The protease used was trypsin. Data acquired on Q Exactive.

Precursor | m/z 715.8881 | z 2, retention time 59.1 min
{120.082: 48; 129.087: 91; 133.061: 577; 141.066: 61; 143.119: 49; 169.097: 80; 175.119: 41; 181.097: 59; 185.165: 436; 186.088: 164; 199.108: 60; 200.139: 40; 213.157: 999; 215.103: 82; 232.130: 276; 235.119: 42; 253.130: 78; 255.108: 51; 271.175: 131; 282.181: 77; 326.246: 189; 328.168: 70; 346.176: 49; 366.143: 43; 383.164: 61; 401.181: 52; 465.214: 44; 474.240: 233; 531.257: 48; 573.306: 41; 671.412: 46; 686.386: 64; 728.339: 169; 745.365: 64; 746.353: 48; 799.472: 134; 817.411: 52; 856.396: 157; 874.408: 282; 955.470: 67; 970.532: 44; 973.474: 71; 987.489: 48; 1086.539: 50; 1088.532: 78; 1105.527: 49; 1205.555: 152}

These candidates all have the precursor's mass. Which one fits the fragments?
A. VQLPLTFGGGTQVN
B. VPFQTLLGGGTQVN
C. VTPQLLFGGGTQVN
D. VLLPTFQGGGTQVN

VLLPTFQGGGTQVN, labeled D. Match counts for b and y ions: 4 for A, 6 for B, 4 for C and 8 for D.

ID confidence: 99%
Fragment matches:
ion	m/z
y(1)	133.06
y(2)	232.13
y(11)	1105.53
b(2)	213.16
b(3)	326.25
b(6)	671.41
b(7)	799.47
b(10)	970.53
y(2)-NH3	215.10
a(2)	185.17
internal PT-H2O	181.10
internal QG	186.09
internal PT	199.11
internal PTF-H2O	328.17
internal PTF	346.18
internal PTFQG	531.26
F immonium	120.08